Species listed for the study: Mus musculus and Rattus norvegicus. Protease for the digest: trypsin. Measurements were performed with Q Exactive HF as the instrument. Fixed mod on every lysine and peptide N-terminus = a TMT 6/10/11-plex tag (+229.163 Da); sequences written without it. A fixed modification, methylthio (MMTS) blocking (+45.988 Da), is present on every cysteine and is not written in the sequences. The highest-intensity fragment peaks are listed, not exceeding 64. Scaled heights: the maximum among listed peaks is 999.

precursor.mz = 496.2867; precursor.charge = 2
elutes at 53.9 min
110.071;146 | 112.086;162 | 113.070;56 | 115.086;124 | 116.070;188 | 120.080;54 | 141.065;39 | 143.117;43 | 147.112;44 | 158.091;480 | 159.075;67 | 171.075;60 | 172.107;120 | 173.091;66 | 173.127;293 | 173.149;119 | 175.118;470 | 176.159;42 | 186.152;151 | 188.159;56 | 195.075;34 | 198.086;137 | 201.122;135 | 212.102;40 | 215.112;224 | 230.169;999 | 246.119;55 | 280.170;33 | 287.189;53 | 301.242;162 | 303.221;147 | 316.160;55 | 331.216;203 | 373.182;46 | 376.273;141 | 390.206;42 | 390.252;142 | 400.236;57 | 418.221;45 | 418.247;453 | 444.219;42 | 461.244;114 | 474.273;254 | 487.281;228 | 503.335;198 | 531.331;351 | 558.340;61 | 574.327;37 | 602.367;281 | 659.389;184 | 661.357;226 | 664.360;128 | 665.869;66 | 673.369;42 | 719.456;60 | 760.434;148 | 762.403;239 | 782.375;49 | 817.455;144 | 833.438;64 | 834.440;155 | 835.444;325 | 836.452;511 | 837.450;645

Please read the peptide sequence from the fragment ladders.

Converting the precursor at m/z 496.2867 (2+) to neutral mass gives 990.559 Da.

y series read C-terminus first; origin at water plus a proton (19.018):
y1 175.118: +156.100 = R
y 390.206: +215.088 = a mass that would fit N + T, or Q + S
y 461.244: +71.038 = A
y 574.327: +113.083 = L/I
y 661.357: +87.030 = S
From the last y ion up to MH+: 330.21 = T with the terminal +229.16

For the b series, read from the N-terminus and start from a proton (1.007):
b1 331.216: +330.209 = T with the terminal +229.16
b2 418.247: +87.031 = S
b3 531.331: +113.084 = L/I
b4 602.367: +71.036 = A
b5 659.389: +57.022 = G
b6 760.434: +101.045 = T
b7 817.455: +57.021 = G
Delta mass, final b ion to full peptide (MH+ minus water): 156.10 = R

The matched peptide reads TSLAGTGR and has a calculated mass of 990.566 Da. Caveat: nothing in these steps tells L from I.

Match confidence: almost certain, 99%
Labelled peaks:
112.086,R-NH3 immonium
141.065,GT-H2O internal
158.091,y1-NH3
159.075,GT internal
173.127,SL-CO internal
175.118,y1
201.122,SL internal
215.112,y2-NH3
230.169,cleaved tag
303.221,a1
316.160,y3-NH3
331.216,b1
373.182,y4-NH3
390.206,y4
390.252,a2
400.236,b2-H2O
418.247,b2
444.219,y5-NH3
461.244,y5
487.281,prec-H2O++
503.335,a3
531.331,b3
574.327,y6
602.367,b4
659.389,b5
661.357,y7
760.434,b6
817.455,b7